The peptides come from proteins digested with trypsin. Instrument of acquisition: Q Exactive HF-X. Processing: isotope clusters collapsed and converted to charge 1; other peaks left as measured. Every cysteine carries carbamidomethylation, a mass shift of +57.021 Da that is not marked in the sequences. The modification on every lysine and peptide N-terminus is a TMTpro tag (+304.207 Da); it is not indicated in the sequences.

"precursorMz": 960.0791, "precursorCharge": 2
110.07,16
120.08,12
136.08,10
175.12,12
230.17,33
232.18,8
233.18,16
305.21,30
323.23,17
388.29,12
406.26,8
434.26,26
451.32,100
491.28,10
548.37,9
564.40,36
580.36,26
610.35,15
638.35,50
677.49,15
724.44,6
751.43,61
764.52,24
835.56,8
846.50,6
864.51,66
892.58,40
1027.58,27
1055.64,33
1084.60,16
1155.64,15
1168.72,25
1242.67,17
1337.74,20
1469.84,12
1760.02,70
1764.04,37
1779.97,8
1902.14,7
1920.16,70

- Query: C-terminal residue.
  It is lysine (K).

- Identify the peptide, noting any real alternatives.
  EGFILYGASILK
Conf.: confident

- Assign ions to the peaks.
  y1 451.32, b5 864.51, b4 751.43, b3 638.35, y6 892.58, y2 564.40, y7 1055.64, whole tag 305.21, b6 1027.58, b1 434.26, y8 1168.72, y4 764.52, b10-H2O 1337.74, b9 1242.67, b7 1084.60, a3 610.35, y3 677.49, b8 1155.64, imm(F) 120.08, b2 491.28, imm(Y) 136.08, y5 835.56, a1 406.26, b5-H2O 846.50

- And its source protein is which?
  Sushi, von Willebrand factor type A, EGF and pentraxin domain-containing protein 1 isoform X1 (SVEP1, A0A9F2N795), residues 239 to 250.